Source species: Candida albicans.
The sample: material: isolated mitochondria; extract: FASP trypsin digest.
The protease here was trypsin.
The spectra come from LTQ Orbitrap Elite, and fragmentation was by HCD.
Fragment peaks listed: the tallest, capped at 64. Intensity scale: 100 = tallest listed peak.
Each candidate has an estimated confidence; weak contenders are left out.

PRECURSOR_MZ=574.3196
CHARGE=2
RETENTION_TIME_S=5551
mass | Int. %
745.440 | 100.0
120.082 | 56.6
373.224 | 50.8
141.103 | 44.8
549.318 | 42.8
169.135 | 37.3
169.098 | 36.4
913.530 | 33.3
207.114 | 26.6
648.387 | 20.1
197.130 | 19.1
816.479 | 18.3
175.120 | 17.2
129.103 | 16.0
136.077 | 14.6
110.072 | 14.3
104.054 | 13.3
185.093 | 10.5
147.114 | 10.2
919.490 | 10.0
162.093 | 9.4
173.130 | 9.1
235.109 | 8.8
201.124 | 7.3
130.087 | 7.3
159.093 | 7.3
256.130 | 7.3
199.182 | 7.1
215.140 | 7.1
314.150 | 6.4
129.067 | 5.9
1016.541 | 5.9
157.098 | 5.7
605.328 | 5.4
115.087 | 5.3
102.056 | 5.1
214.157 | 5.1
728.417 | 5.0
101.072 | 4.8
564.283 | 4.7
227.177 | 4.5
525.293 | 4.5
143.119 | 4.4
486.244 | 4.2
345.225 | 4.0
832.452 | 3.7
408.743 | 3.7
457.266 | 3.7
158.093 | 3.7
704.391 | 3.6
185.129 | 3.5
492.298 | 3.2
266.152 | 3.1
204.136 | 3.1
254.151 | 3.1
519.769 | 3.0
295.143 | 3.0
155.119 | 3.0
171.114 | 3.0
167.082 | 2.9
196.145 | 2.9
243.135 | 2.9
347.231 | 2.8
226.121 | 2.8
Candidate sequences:
- FSPAPVGFGLR [99%]
Modified residues: none; Error: +5.3 ppm; Protein's organism: Candida albicans; Precursor neutral mass: 1146.625 Da
Identified fragments:
120.082 Imm-F
129.103 int VG-CO
141.103 int PA-CO
143.119 int GL-CO
157.098 int VG
158.093 y1-NH3+
167.082 int SP-H2O
169.098 int PA
169.135 int PV-CO
171.114 int GL
175.120 y1+
185.093 int SP
197.130 int PV
207.114 a2+
235.109 b2+
254.151 int PVG
256.130 int SPA
266.152 int PAP
314.150 b3-H2O+
345.225 y3+
373.224 y7++
408.743 y8++
457.266 y9++
492.298 y4+
549.318 y5+
648.387 y6+
728.417 y7-NH3+
745.440 y7+
816.479 y8+
913.530 y9+
Probably mixed in: MPSQVLWMR/2 at m/z 574.29, with y4+ 605.328, y5+ 704.391, y6+ 832.452, y7+ 919.490, y8+ 1016.541